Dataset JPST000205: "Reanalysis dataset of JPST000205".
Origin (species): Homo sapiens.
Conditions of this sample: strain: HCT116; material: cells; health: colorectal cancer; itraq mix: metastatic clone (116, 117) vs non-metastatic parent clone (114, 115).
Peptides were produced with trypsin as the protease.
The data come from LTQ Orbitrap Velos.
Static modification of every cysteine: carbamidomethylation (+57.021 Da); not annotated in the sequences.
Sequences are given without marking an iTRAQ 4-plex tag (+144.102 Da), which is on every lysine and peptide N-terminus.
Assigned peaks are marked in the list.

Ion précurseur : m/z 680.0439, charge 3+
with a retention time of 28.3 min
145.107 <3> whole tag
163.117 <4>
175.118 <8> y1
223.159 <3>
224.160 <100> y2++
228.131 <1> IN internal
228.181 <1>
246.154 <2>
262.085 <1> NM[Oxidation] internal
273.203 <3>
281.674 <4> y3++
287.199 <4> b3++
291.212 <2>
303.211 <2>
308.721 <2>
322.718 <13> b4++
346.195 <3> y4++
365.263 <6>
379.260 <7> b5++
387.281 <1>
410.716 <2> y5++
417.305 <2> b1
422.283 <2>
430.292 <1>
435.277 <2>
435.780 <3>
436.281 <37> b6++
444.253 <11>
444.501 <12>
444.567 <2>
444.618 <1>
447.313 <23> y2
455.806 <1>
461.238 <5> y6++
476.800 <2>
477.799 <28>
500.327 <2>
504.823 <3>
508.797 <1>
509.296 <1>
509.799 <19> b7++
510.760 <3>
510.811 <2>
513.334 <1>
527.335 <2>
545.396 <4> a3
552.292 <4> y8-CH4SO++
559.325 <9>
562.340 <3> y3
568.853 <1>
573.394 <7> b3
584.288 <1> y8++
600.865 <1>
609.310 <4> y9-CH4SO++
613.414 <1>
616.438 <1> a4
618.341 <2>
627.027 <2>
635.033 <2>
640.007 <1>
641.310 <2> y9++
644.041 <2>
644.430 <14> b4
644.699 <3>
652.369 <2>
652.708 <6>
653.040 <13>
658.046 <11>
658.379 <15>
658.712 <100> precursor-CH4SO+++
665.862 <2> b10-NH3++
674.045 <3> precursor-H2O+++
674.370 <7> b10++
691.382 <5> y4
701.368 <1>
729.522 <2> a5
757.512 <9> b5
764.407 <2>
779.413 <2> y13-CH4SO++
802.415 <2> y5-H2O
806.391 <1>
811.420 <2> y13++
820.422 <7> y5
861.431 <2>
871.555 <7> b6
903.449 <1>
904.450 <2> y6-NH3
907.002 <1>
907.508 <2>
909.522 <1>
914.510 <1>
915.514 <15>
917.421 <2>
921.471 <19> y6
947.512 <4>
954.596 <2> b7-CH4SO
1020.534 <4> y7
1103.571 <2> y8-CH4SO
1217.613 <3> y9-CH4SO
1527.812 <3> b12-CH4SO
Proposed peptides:
- KGVAINM[Oxidation]VTEEDKR: secure
Modifications: oxidation on M7 | Error: -7.6 ppm | Bond coverage: 12 of 13 | Taxon: Homo sapiens | Precursor neutral mass: 2037.110 Da